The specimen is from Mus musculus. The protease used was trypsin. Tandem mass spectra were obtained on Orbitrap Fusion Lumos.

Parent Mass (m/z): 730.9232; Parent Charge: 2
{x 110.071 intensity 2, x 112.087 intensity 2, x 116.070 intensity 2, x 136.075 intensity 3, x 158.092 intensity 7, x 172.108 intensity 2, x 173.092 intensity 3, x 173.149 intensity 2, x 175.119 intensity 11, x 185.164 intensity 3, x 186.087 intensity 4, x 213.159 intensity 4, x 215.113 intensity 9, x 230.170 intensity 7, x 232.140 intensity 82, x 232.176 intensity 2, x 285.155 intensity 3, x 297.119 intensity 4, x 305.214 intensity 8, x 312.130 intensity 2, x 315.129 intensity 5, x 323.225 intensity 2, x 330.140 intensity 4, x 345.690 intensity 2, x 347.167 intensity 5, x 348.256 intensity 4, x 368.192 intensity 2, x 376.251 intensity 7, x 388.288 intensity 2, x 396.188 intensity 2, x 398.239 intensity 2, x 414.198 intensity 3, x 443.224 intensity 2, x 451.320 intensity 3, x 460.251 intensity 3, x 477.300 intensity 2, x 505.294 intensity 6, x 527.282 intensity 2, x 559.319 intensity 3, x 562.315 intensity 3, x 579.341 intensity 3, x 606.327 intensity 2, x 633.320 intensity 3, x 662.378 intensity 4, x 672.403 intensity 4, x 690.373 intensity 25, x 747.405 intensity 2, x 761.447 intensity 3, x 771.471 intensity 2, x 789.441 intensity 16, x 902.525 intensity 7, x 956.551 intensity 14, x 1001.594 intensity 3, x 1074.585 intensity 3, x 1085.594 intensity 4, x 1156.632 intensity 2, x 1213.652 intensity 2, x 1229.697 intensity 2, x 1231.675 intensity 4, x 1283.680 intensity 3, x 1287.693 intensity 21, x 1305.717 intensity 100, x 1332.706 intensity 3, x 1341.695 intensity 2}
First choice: [TMTpro]-AEGQVLVLDGR
Match confidence: 99%
Elemental formula: C57[13C]7H110N16[15N]2O20 | Bond coverage: 10 of 10 | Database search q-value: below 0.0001 | Protein match: Large ribosomal subunit protein uL13 (Rpl13a, P19253) | Species: Mus musculus | Measured neutral mass: 1459.832 Da
Fragment assignments: 112.087 is immonium R-NH3; 158.092 is y1-NH3; 175.119 is y1; 185.164 is int VL-CO; 186.087 is int GQ; 213.159 is int VL; 215.113 is y2-NH3; 232.140 is y2; 285.155 is int GQV; 297.119 is int EGQ-H2O; 305.214 is intact tag; 315.129 is int EGQ; 330.140 is y3-NH3; 347.167 is y3; 348.256 is a1; 376.251 is b1; 398.239 is int GQVL; 414.198 is int EGQV; 443.224 is y4-NH3; 460.251 is y4; 477.300 is a2; 505.294 is b2; 559.319 is y5; 562.315 is b3; 662.378 is a4; 672.403 is y6; 690.373 is b4; 761.447 is a5; 771.471 is y7; 789.441 is b5; 902.525 is b6; 956.551 is y9; 1001.594 is b7; 1085.594 is y10; 1229.697 is b9